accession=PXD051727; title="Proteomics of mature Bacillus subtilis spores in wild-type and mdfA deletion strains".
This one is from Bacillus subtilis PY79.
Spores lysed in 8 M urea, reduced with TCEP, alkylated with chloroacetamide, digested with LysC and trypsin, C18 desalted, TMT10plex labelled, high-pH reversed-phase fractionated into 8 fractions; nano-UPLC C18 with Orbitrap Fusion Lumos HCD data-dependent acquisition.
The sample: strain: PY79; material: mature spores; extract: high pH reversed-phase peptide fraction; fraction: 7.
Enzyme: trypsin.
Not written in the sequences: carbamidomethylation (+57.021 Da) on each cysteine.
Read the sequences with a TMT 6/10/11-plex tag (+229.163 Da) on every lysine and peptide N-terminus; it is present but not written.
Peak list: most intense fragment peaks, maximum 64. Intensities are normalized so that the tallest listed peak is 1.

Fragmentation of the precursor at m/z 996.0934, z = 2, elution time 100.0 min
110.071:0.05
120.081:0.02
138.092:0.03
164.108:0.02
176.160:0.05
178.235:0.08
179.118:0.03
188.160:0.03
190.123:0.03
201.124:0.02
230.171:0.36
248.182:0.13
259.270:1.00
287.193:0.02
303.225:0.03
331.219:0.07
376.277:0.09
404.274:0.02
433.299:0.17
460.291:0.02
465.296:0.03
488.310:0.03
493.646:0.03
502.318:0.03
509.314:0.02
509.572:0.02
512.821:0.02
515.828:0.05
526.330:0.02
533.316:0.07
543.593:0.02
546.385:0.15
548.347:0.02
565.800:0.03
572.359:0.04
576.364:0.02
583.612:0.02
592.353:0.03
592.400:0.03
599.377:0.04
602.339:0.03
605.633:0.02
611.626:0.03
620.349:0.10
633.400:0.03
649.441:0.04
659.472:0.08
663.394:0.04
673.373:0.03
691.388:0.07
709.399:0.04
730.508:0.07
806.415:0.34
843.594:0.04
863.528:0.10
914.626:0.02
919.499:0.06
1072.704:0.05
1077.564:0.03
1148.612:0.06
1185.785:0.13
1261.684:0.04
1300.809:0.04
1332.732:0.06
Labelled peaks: y(1) +K (376.277), y(2) +G (433.299), y(3) +L (546.385), y(4) +I (659.472), y(5) +A (730.508), y(6) +L (843.594), y(7) +A (914.626), y(9) +GT (1072.704), y(10) +L (1185.785), y(11) +N(+0.98) (1300.809), b(1) +T (331.219), b(3) +TT (533.316), b(4) +S (620.349), b(5) +A (691.388), b(6) +N(+0.98) (806.415), b(7) +L (919.499), b(9) +GT (1077.564), b(10) +A (1148.612), b(11) +L (1261.684), b(12) +A (1332.732), b(4)-H2O (602.339), b(5)-H2O (673.373), a(1) (303.225), a(2) (404.274), a(4) (592.353), a(5) (663.394), cleaved tag (230.171)
Likeliest peptide: TTTSAN(+0.98)LGTALAILGK
Certainty: secure, 99%
Mods: deamidation on N6 | Elemental formula: C82[13C]8H157N19[15N]2O28 | Share of listed intensity explained: 50% | Backbone bonds with an ion: 13 of 15 | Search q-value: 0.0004 | From protein: Septum site-determining protein MinD (minD, Q01464) | Taxon: Bacillus subtilis | Order not shown by the fragments: G8-T9